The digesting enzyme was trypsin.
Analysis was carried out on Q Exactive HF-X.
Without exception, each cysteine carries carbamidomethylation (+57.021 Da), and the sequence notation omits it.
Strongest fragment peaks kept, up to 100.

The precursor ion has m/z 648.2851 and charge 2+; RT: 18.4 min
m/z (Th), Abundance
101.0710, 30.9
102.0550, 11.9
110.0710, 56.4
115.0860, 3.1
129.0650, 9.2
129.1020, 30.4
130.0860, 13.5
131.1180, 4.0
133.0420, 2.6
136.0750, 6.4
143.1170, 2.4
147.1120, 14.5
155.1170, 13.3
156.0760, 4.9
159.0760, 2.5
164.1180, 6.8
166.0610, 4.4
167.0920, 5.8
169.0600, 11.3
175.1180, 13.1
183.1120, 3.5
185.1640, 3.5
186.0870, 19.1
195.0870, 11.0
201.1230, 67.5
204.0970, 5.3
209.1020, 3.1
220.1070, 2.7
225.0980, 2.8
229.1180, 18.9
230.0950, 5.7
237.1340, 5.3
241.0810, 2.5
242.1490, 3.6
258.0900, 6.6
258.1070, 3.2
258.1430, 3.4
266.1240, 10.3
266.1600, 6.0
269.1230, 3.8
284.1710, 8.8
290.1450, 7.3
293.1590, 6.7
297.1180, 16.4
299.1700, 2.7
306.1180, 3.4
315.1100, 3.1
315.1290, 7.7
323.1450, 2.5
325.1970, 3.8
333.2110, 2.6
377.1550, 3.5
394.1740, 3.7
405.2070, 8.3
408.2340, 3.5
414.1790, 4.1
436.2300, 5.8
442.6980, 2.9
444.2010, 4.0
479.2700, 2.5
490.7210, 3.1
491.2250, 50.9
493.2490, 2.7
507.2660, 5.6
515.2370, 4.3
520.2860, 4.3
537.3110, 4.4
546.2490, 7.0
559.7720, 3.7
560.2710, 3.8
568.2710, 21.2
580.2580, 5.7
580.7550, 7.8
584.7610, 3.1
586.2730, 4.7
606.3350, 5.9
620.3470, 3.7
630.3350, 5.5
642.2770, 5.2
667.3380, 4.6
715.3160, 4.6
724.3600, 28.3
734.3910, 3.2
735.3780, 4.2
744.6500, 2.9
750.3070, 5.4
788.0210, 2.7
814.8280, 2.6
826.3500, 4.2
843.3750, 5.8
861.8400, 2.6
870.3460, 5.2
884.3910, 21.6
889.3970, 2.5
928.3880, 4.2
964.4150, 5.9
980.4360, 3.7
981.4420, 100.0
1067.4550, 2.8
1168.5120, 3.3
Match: EGQPCGVYTER
Confidence in the match: almost certain, 99%
Next best: nothing close
PTMs: only the fixed ones
Intensity explained: 40%
Bonds covered: 7 of 10
Observed mass: 1294.556 Da
Stretches of unproven order: E1-Q3, T9-E10
Labelled peaks:
imm. Q	101.0710
a1	102.0550
imm. C(cam)	133.0420
imm. Y	136.0750
a2	159.0760
b2-H2O	169.0600
y1	175.1180
b3-H2O	297.1180
internal PCG	315.1100
b3	315.1290
b4-H2O	394.1740
y3	405.2070
internal PCGV	414.1790
y7^2+	442.6980
y8^2+	491.2250
y9-H2O^2+	546.2490
y4	568.2710
y5	667.3380
y6	724.3600
y7	884.3910
y8-NH3	964.4150
y8	981.4420